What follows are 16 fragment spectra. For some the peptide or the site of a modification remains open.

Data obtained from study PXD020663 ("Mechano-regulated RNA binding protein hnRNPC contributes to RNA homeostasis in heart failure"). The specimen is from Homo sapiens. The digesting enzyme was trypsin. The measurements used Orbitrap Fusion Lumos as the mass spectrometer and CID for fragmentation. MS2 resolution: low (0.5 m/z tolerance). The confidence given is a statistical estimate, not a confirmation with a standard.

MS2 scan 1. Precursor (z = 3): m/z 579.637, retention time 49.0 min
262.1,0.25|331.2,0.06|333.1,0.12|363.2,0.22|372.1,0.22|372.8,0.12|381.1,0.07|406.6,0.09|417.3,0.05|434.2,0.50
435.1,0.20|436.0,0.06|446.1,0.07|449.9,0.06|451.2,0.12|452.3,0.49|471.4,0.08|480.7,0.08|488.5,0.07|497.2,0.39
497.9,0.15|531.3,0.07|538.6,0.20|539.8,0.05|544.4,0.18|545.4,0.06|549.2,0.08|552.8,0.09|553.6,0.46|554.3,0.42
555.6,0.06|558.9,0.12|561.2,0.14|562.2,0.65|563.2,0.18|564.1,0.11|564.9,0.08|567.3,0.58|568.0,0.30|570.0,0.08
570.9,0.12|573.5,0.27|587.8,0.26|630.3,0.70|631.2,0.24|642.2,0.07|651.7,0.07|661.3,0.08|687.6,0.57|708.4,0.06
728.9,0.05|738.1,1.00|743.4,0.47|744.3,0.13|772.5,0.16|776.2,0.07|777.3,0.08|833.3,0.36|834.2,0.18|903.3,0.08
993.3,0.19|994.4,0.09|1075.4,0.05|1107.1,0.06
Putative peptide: (+304.21)-EPVLC(+57.02)GDVQATSR via the M+1 peak 99%
Marked peaks: 262.1 y2; 331.2 y6++; 363.2 y3; 417.3 y8++; 434.2 y4 or b1; 452.3 b5++; 480.7 b6++; 497.2 y9++; 531.3 b2; 538.6 b7++; 553.6 y10++; 562.2 y5; 563.2 y5 M+1; 573.5 precursor-H2O+++; 587.8 b8++; 630.3 b3; 631.2 b3 M+1; 661.3 y6; 687.6 b10++; 728.9 b11-H2O++; 738.1 b11++; 743.4 b4; 744.3 b4 M+1; 772.5 b12-H2O++; 776.2 y7; 833.3 y8; 834.2 y8 M+1; 993.3 y9; 994.4 y9 M+1; 1075.4 b7

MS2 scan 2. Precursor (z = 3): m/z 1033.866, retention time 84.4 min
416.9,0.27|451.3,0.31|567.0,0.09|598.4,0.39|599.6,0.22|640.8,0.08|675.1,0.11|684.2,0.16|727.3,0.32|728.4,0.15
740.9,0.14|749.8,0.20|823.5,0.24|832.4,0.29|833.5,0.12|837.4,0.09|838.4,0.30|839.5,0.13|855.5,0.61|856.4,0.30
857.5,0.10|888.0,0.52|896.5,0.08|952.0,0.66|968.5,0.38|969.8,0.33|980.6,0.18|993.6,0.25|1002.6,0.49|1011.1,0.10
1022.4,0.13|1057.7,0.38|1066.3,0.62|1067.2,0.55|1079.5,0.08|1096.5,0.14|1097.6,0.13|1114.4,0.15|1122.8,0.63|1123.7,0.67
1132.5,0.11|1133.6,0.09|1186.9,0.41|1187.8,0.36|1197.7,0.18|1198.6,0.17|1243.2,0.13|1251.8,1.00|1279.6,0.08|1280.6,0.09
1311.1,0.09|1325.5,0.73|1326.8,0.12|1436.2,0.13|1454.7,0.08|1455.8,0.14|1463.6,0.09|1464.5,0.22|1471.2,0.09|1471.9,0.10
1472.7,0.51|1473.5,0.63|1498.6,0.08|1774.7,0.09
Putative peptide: (+304.21)-RAGGAN(+0.98)SNVFSMFEQTQIQEFK(+304.21) via the M+1 peak 80%; else (+304.21)-RAGGANSN(+0.98)VFSMFEQTQIQEFK(+304.21) via the M+1 peak 10%
Marked peaks, assuming the first: 416.9 b6++; 451.3 y1; 567.0 b9++; 598.4 y2; 640.8 b10++; 684.2 b11++; 727.3 y3; 728.4 y3 M+1; 749.8 b12++; 832.4 b6; 833.5 b6 M+1; 837.4 y4-H2O; 838.4 y4-NH3; 839.5 y4-NH3 M+1; 855.5 y4; 856.4 y4 M+1; 968.5 y5; 1066.3 b17++; 1079.5 y6-NH3; 1096.5 y6; 1122.8 b18++; 1132.5 b9; 1133.6 b9 M+1; 1186.9 b19++; 1197.7 y7; 1279.6 b10; 1454.7 y9

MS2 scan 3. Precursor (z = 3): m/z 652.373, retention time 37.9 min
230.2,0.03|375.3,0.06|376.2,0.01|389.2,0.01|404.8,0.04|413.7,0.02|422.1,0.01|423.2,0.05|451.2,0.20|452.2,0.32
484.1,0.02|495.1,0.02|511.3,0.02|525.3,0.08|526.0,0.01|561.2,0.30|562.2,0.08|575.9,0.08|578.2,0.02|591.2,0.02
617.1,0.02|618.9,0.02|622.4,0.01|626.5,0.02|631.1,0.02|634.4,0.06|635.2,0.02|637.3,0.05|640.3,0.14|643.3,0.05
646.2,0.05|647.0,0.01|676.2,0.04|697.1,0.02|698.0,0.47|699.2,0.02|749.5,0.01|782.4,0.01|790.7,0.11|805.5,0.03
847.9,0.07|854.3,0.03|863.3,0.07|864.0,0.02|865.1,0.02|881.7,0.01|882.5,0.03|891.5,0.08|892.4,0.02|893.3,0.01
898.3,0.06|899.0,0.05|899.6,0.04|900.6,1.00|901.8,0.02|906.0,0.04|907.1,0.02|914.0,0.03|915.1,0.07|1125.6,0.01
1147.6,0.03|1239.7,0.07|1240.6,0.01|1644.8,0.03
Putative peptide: (+304.21)-AK(+304.21)LQTEN(+0.98)GELSR 99%
Marked peaks: 375.3 y3; 404.8 b2++; 452.2 b3-H2O++; 525.3 b4++; 561.2 y5; 562.2 y5 M+1; 575.9 b5++; 640.3 b6++; 676.2 y6; 698.0 b7++; 790.7 y11++ or b9++; 805.5 y7; 847.9 b10++; 891.5 b11++; 1147.6 y10

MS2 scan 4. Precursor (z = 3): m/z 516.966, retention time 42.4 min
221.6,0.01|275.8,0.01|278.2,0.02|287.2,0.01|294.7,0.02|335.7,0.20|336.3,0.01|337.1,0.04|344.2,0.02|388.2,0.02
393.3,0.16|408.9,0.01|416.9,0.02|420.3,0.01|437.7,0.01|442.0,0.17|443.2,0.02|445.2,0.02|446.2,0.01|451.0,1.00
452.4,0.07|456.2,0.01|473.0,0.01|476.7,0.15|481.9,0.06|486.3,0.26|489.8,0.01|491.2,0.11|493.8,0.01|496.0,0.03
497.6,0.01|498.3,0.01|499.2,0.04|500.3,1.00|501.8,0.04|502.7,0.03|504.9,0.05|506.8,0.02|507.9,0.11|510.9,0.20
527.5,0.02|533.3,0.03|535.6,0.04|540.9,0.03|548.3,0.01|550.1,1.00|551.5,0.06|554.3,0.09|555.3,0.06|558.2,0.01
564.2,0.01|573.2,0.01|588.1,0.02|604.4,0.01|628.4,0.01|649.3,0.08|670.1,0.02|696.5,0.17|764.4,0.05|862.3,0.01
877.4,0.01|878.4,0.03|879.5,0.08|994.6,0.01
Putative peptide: (+304.21)-HLN(+0.98)DDVVK(+304.21) 99%
Marked peaks: 335.7 b3++; 393.3 b4++; 451.0 b5++ or y1; 491.2 b6-H2O++; 500.3 b6++; 510.9 precursor-H2O+++; 533.3 y2-NH3; 540.9 b7-H2O++; 550.1 y2 or b7++; 554.3 y7++; 649.3 y3; 670.1 b3; 764.4 y4; 879.5 y5

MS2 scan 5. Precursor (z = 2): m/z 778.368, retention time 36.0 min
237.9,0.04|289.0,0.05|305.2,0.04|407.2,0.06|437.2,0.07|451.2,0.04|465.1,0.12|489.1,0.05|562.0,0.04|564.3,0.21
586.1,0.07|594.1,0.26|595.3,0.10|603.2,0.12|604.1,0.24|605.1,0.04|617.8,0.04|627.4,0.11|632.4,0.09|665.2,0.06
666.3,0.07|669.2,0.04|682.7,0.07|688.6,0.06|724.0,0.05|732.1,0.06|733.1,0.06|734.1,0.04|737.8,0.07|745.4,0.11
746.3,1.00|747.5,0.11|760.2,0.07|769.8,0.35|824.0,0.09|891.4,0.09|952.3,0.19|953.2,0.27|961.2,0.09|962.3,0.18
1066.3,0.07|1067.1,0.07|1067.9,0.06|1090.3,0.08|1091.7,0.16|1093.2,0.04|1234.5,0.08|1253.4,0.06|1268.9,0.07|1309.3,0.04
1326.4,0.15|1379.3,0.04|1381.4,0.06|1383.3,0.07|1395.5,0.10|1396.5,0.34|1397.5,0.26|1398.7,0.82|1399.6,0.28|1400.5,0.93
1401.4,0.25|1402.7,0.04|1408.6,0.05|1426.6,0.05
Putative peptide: (+304.21)-C(+57.02)EAGTENWQR via the M+1 peak 45%; else (+304.21)-C(+57.02)EAGTEN(+0.98)WQR 20%
A deamidated peptide is hard to tell from a heavier isotope of the unmodified one.
Marked peaks, assuming the first: 465.1 b1; 489.1 y3; 586.1 y4-NH3; 594.1 b2; 603.2 y4; 665.2 b3; 732.1 y5; 769.8 precursor-NH3++; 952.3 b6; 961.2 y8; 1066.3 b7; 1090.3 y9; 1234.5 b8-H2O

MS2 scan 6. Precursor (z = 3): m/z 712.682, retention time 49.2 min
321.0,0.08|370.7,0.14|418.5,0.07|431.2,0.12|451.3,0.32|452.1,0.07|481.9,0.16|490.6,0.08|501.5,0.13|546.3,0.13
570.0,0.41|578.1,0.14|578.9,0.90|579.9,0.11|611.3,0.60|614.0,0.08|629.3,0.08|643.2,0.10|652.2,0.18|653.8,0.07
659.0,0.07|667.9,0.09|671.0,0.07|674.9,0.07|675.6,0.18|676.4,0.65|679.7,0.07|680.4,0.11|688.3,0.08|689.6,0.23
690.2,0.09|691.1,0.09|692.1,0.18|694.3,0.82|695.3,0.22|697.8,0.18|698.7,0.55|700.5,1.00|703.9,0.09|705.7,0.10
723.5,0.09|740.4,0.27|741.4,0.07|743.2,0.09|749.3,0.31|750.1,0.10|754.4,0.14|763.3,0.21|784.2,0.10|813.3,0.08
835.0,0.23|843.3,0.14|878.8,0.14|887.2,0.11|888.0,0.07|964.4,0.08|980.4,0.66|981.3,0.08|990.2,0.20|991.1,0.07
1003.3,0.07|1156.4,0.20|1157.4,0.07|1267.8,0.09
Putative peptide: unassigned

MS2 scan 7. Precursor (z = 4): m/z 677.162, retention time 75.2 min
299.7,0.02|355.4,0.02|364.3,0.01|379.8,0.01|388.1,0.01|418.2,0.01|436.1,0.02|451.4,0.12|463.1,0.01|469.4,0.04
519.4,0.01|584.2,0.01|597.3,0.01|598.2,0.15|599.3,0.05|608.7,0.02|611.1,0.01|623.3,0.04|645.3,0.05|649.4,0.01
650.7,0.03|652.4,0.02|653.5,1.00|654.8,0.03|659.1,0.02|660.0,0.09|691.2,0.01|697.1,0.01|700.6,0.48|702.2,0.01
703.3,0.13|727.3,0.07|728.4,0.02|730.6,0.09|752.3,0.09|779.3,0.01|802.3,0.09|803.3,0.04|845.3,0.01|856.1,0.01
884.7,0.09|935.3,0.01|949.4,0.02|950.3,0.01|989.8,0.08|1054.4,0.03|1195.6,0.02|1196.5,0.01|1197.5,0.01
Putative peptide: (+304.21)-VQILDK(+304.21)PGPPGGPIEFK(+304.21) via the M+1 peak 99%
Marked peaks: 451.4 y1; 469.4 y5++; 598.2 y2; 599.3 y2 M+1; 623.3 y9++; 645.3 b3; 653.5 b6++; 700.6 y11++; 727.3 y3; 728.4 y3 M+1; 730.6 b8++; 884.7 b12++; 989.8 b14++; 1054.4 b15++

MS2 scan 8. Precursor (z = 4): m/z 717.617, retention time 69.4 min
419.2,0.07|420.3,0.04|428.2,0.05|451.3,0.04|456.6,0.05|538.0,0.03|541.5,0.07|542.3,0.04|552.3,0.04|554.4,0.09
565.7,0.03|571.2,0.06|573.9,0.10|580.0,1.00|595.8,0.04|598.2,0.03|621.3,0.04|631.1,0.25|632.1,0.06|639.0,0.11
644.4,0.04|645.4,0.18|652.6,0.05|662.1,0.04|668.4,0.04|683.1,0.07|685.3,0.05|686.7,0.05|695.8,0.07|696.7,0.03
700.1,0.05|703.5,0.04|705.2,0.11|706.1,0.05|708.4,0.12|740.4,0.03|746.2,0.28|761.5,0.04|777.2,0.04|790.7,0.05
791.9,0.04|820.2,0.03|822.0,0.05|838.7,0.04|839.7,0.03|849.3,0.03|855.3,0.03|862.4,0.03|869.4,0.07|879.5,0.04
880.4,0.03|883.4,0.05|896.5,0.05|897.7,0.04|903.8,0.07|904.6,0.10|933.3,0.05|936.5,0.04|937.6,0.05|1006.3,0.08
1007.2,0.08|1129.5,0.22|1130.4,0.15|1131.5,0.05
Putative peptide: (+304.21)-NPDSHGYDK(+304.21)DPVLDVWNMR via the M+1 peak 99%
Marked peaks: 419.2 b1; 580.0 b10+++; 631.1 b3; 632.1 b3 M+1; 645.4 b12+++; 705.2 y5; 706.1 y5 M+1; 746.2 y16+++; 820.2 y6; 855.3 b5; 896.5 y12++; 933.3 y7; 1006.3 y14++; 1129.5 y9; 1130.4 y9 M+1

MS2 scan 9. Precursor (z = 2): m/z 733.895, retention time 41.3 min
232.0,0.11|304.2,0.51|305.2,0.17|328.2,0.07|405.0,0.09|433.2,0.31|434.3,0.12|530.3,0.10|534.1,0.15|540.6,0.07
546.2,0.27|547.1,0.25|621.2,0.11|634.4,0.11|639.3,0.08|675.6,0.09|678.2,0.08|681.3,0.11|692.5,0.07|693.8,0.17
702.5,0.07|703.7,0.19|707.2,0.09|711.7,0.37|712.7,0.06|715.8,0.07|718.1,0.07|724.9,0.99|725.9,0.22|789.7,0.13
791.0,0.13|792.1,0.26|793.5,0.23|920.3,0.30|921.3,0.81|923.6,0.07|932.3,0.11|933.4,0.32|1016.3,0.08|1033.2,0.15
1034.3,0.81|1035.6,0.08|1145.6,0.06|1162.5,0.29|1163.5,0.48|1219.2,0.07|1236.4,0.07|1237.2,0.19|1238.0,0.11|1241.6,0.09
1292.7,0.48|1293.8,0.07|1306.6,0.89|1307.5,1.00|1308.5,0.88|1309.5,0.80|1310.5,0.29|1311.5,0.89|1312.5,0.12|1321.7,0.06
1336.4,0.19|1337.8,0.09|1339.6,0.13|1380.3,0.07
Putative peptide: (+304.21)-QTSAVELEER via the M+1 peak 99%
Marked peaks: 304.2 y2; 405.0 a1; 433.2 y3 or b1; 534.1 b2; 546.2 y4; 621.2 b3; 692.5 b4; 920.3 b6; 932.3 y8; 1033.2 y9 or b7; 1145.6 b8-NH3; 1162.5 b8

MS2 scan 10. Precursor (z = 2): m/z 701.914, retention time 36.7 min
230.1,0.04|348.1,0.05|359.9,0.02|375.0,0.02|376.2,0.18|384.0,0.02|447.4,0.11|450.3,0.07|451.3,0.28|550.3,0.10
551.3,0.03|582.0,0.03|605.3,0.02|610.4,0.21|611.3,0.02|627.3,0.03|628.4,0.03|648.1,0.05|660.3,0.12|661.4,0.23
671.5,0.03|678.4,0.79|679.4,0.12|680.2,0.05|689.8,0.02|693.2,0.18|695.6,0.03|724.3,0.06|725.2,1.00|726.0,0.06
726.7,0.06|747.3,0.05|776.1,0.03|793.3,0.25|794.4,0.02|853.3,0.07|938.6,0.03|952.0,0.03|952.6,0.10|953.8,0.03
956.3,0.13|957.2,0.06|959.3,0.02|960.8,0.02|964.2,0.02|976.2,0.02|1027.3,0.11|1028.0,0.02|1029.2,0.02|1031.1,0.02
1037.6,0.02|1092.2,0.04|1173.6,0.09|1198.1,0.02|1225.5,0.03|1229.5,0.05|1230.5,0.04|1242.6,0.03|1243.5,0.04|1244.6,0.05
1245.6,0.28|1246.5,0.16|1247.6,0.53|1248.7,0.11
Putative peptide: (+304.21)-AAYN(+0.98)QVK(+304.21) 98%
Marked peaks: 348.1 a1; 376.2 b1; 447.4 b2; 451.3 y1; 550.3 y2; 551.3 y2 M+1; 610.4 b3; 611.3 b3 M+1; 660.3 y3-H2O; 661.4 y3-NH3; 678.4 y3; 679.4 y3 M+1; 693.2 precursor-H2O++; 725.2 b4; 793.3 y4; 794.4 y4 M+1; 853.3 b5; 952.6 b6; 956.3 y5; 957.2 y5 M+1; 1027.3 y6

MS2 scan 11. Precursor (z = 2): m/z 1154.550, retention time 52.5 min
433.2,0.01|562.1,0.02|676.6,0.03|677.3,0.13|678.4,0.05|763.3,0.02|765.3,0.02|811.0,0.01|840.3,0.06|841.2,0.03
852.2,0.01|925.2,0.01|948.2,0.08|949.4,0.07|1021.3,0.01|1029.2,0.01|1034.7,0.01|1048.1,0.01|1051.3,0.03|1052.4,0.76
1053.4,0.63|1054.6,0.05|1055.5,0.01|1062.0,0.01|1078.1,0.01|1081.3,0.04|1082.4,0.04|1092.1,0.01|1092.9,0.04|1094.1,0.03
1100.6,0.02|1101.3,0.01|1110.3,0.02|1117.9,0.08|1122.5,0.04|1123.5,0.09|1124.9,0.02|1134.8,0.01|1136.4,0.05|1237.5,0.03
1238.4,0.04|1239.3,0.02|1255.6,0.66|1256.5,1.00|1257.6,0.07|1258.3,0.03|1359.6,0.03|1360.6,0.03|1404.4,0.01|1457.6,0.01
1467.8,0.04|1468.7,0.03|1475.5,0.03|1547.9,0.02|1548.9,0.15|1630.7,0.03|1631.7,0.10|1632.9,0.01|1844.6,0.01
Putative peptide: (+304.21)-GAEDYPDPPIPHSYSSDR via the M+1 peak 85%
Marked peaks: 433.2 b2; 677.3 b4; 678.4 b4 M+1; 840.3 b5; 841.2 b5 M+1; 948.2 y8; 1052.4 b7; 1053.4 b7 M+1; 1237.5 y11-H2O; 1238.4 y11-NH3; 1239.3 y11-NH3 M+1; 1255.6 y11; 1359.6 b10; 1360.6 b10 M+1; 1630.7 y14

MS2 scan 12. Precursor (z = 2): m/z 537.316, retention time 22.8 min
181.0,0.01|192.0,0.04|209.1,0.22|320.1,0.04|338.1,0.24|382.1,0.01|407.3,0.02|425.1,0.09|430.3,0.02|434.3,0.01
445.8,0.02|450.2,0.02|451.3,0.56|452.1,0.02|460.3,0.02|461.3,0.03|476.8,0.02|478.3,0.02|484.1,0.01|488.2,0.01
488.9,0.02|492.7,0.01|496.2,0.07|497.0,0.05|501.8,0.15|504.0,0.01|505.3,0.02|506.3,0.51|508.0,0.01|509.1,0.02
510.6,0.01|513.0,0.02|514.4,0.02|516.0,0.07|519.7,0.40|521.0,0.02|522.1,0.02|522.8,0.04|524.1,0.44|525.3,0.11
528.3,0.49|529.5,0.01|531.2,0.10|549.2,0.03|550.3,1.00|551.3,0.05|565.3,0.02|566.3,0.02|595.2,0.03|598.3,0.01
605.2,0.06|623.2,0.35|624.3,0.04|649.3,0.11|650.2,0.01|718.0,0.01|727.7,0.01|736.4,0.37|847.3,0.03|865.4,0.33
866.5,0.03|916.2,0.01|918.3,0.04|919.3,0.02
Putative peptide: AHESVVK(+304.21) 99%
Marked peaks: 192.0 b2-NH3; 209.1 b2; 320.1 b3-H2O; 338.1 b3; 425.1 b4; 451.3 y1; 452.1 y1 M+1; 496.2 a5; 501.8 y6++; 506.3 b5-H2O; 524.1 b5; 528.3 precursor-H2O++; 550.3 y2; 551.3 y2 M+1; 595.2 a6; 605.2 b6-H2O; 623.2 b6; 624.3 b6 M+1; 649.3 y3; 650.2 y3 M+1; 736.4 y4; 865.4 y5; 866.5 y5 M+1

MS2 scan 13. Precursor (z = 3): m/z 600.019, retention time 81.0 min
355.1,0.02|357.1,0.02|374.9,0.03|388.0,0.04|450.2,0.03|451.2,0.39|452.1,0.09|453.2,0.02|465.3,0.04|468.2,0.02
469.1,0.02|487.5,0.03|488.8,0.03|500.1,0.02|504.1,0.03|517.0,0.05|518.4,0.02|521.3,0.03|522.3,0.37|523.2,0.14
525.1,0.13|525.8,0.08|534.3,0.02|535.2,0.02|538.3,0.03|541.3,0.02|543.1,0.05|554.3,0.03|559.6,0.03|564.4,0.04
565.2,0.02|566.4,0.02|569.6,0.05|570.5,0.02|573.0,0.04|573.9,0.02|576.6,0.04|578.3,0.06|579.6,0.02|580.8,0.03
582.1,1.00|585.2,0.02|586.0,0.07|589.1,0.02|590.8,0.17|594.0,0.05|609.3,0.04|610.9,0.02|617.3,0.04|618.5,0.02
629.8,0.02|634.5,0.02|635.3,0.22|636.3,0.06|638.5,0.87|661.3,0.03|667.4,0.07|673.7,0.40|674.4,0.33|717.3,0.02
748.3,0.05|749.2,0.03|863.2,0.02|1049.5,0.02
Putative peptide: (+304.21)-SEVENWLLAK(+304.21) via the M+1 peak 98%
Marked peaks: 451.2 y1; 452.1 y1 M+1; 521.3 b2; 522.3 y2; 523.2 y2 M+1; 525.1 b6++ or y6++; 582.1 b7++; 617.3 y3-H2O; 618.5 y3-H2O M+1; 635.3 y3; 636.3 y3 M+1; 638.5 b8++; 673.7 b9++; 1049.5 b6

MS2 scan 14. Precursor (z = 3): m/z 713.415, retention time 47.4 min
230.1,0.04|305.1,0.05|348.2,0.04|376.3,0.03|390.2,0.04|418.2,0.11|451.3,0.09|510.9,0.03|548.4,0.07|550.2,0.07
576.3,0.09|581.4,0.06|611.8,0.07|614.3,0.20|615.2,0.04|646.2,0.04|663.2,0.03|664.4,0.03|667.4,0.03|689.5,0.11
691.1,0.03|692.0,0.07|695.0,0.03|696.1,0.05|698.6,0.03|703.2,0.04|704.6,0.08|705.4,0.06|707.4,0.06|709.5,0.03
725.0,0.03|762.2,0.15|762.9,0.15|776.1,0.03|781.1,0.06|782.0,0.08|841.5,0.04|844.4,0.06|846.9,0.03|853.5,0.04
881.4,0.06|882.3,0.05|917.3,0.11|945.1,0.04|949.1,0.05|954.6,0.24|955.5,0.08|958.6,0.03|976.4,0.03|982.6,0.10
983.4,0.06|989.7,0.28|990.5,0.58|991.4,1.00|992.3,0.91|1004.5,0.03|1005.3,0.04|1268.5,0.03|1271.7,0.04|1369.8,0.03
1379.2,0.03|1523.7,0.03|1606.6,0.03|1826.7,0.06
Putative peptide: (+304.21)-AAEIASEK(+304.21)DYK(+304.21) via the M+1 peak 99%
Marked peaks: 348.2 a1; 376.3 b1; 451.3 y1; 548.4 a3; 576.3 b3; 581.4 y4++; 614.3 y2; 615.2 y2 M+1; 646.2 y5++; 689.5 b4 or y6++; 725.0 y7++; 762.2 b9++; 881.4 y10++; 958.6 b7-H2O; 976.4 b7; 1523.7 b9

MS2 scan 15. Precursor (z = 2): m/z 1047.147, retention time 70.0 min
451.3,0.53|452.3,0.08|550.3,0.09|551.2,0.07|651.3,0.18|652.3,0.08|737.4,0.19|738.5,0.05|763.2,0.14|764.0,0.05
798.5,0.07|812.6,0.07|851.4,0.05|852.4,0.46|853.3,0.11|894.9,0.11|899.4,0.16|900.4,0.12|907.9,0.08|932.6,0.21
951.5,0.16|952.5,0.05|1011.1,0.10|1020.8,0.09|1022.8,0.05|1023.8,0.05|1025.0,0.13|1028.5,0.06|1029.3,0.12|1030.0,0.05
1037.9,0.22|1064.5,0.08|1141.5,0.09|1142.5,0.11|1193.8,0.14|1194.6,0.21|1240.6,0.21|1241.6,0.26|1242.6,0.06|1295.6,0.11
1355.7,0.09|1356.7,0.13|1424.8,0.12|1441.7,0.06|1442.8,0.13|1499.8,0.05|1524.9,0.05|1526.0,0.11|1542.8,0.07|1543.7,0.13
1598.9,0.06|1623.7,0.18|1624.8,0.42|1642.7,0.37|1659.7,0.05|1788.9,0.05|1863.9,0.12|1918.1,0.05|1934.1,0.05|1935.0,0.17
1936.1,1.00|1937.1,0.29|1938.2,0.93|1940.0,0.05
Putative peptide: (+304.21)-K(+304.21)DVLETFTVK(+304.21) via the M+1 peak 99%
Marked peaks: 451.3 y1; 452.3 y1 M+1; 550.3 y2; 651.3 y3; 652.3 y3 M+1; 737.4 b1; 738.5 b1 M+1; 798.5 y4; 852.4 b2; 853.3 b2 M+1; 899.4 y5; 951.5 b3; 952.5 b3 M+1; 1028.5 y6; 1064.5 b4; 1141.5 y7; 1193.8 b5; 1240.6 y8; 1355.7 y9; 1424.8 b7-NH3; 1441.7 b7; 1524.9 b8-H2O; 1542.8 b8; 1623.7 b9-H2O; 1624.8 b9-NH3

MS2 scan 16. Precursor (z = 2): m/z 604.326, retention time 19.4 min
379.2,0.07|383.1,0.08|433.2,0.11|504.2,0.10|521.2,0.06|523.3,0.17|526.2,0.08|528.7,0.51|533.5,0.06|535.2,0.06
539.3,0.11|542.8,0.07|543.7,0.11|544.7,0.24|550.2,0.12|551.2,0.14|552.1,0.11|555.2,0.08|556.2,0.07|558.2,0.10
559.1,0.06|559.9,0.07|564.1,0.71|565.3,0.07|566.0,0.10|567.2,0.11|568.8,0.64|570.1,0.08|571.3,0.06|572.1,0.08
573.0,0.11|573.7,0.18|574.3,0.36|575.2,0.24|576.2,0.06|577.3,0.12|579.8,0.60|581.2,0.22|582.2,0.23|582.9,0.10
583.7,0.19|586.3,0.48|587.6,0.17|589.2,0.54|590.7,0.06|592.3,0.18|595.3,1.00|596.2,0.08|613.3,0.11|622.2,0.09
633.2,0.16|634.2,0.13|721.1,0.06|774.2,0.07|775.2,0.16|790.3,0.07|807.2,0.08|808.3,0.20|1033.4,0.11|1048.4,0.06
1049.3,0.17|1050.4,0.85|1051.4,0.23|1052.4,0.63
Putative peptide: (+304.21)-QAESSPQR via the M+1 peak 30%
Marked peaks: 383.1 y3-NH3; 433.2 b1; 504.2 b2; 574.3 y5; 633.2 b3; 790.3 b5-NH3